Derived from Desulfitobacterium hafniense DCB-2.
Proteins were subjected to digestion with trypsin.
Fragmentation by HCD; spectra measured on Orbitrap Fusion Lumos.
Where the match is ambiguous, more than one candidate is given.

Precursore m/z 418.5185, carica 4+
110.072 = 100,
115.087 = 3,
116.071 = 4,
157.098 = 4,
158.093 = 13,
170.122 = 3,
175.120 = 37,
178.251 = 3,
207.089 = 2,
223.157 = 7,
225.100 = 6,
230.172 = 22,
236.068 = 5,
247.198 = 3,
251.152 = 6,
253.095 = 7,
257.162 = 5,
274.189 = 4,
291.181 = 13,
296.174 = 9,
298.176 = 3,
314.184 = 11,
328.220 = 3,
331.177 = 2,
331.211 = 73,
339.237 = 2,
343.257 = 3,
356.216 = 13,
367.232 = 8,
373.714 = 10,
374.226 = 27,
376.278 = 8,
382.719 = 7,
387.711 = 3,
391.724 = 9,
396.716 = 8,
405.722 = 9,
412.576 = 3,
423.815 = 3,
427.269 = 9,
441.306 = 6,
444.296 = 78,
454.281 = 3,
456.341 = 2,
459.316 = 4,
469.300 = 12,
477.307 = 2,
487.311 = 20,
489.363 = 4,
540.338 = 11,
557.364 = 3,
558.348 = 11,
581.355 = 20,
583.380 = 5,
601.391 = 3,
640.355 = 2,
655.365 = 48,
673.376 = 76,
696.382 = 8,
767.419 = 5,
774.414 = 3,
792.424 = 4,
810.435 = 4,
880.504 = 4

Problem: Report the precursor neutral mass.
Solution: 1670.045 Da, calculated as (m/z − 1.00728) × 4.

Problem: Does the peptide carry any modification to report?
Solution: Yes, list a TMT 6/10/11-plex tag on the N-terminus, a TMT 6/10/11-plex tag on K7 and a TMT 6/10/11-plex tag on K8.

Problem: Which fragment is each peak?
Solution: 376.28 is y1+ +K(+229.16), 423.82 is y3++ +IK(+229.16), 367.23 is b1+ +(+229.16)-H, 298.18 is b3++ +LD, 339.24 is a1+, 110.07 is H immonium, 230.17 is whole tag

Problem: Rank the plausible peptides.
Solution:
1. (+229.16)-HLDTEIK(+229.16)K(+229.16) [0.98]